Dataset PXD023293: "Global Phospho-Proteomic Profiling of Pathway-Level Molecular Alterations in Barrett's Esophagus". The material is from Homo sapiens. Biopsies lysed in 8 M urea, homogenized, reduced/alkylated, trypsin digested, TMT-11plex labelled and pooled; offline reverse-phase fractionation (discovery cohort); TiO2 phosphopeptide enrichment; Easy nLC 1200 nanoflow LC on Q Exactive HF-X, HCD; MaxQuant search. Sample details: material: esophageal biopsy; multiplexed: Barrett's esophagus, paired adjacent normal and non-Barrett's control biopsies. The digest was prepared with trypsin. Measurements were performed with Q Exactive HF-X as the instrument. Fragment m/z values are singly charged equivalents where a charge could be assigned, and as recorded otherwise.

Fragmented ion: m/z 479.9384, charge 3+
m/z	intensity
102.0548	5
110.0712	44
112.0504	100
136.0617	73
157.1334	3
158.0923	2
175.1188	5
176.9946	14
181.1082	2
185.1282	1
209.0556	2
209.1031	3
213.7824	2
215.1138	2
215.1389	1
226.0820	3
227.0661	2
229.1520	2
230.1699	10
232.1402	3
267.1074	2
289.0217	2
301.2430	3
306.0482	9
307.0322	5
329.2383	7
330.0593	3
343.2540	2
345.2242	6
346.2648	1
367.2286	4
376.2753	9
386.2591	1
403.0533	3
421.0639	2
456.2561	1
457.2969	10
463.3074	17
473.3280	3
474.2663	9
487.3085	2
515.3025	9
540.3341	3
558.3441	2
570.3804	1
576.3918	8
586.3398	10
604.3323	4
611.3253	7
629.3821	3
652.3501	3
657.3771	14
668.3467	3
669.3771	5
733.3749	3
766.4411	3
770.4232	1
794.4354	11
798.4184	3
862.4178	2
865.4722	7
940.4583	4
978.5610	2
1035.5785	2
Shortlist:
  [TMT6plex]-VQM[Oxidation]EELSK[TMT6plex] [90%]
Modified residues: a TMT 6/10/11-plex tag on the N-terminus, oxidation on M3 and a TMT 6/10/11-plex tag on K8 | Elemental formula: C56[13C]8H110N12[15N]2O20S | Monoisotopic mass: 1436.7951 Da | Mass error: -1.2 ppm | Intensity explained: 20% | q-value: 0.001 | Protein match: Plectin (PLEC, Q15149) | Location: 2372-2379 | Taxon: Homo sapiens
Explained peaks: E immonium (102.0548), intact tag (230.1699), a1 (301.2430), b1 (329.2383), y1 (376.2753), b2 (457.2969), y2 (463.3074), prec-NH3^3 (474.2663), b3-CH4SO (540.3341), y3 (576.3918), b3 (604.3323), b4-CH4SO (669.3771), b4 (733.3749), b5-CH4SO (798.4184), b5 (862.4178)